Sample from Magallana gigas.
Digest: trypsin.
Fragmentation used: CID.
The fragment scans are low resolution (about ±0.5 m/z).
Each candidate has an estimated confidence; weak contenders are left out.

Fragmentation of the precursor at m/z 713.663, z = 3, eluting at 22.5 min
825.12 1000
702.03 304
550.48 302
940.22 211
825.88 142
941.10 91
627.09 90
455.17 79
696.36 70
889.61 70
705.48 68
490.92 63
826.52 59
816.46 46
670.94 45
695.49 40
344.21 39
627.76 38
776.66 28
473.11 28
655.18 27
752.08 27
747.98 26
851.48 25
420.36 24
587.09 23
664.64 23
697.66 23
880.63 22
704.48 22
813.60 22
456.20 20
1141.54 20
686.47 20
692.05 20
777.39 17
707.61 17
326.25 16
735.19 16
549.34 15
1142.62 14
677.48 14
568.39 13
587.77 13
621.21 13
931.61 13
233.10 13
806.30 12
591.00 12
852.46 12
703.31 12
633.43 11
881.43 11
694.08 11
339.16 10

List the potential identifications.
EMTEPGGEKAESSEKESSVK - secure

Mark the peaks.
b4-H2O at 473.11 | b4 at 490.92 | y16^3 at 550.48 | b6-H2O or y18^3 at 627.09 | b7 at 702.03 | y14^2 at 747.98 | y16^2 at 825.12 | y18^2 at 940.22

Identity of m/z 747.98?
m/z 747.98, ion y14^2, the last 14 residues (GEKAESSEKESSVK), charge 2+.

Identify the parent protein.
Arb2 domain-containing protein (CGI_10003651, K1R8U3), residues 400 to 419 (not unique: other genes encoding it, 1).

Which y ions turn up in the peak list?
y14, y16 and y18.